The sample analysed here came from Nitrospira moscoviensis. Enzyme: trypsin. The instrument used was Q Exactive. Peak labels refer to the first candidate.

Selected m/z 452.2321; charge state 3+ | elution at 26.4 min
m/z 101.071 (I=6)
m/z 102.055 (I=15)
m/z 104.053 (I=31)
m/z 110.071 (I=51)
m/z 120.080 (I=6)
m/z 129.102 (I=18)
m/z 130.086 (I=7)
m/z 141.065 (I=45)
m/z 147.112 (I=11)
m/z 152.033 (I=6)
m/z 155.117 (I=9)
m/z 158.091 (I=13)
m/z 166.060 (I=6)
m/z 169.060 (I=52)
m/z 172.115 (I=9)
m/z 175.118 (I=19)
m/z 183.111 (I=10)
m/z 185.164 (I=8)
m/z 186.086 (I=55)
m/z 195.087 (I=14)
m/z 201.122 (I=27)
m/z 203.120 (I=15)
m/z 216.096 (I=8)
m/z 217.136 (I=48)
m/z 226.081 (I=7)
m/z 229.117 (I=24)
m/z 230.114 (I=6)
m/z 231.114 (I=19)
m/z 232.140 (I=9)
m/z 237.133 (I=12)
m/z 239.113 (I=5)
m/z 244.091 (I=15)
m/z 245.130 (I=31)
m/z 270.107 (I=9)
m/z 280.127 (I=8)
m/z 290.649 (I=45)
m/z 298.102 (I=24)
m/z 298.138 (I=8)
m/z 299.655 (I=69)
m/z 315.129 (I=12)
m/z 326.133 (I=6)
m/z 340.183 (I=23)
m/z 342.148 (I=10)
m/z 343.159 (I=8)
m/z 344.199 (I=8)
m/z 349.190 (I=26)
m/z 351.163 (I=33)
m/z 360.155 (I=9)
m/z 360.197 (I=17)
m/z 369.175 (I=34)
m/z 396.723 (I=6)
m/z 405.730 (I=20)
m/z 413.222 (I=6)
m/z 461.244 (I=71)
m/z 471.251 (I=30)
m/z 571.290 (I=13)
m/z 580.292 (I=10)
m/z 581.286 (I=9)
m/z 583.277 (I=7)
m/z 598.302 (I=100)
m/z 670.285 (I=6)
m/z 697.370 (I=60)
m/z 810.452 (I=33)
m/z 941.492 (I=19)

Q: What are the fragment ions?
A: y1 +R at 175.118, y2 +G at 232.140, y3 +Q at 360.197, y4 +T at 461.244, y5 +H at 598.302, y5^2 at 299.655, y6 +V at 697.370, y6^2 at 349.190, y7 +L at 810.452, y7^2 at 405.730, y8 +M at 941.492, y8^2 at 471.251, b2 +AN at 186.086, b3 +E at 315.129, y5-H2O at 580.292, y5-H2O^2 at 290.649, y6-H2O^2 at 340.183, y7-H2O^2 at 396.723, b2-NH3 at 169.060, b3-NH3 at 298.102, a2 at 158.091, int(EV-CO) at 201.122, int(VM-CO) at 203.120, int(NE-CO) at 216.096, int(ML-CO) at 217.136, int(NE-H2O) at 226.081, int(EV) at 229.117, int(TQ) at 230.114, int(VM) at 231.114, int(VH) at 237.133, int(HT) at 239.113, int(NE) at 244.091, int(ML) at 245.130, int(EVM-H2O) at 342.148, int(NEV) at 343.159, int(VML) at 344.199, int(EVM) at 360.155, Imm-Q at 101.071, Imm-E at 102.055, Imm-M at 104.053, Imm-H at 110.071

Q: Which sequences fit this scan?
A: ANEVMLVHTQGR
Reliability: 99%
Runners-up: none

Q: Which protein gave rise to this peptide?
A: Probable cytosol aminopeptidase (pepA, A0A0K2G6Y2), residues 60 to 71.

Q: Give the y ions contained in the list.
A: y1, y2, y3, y4, y5, y6, y7 and y8.

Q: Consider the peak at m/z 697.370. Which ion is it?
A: The identity of the m/z 697.370 peak is y6: the last 6 residues (VHTQGR), charge 1+.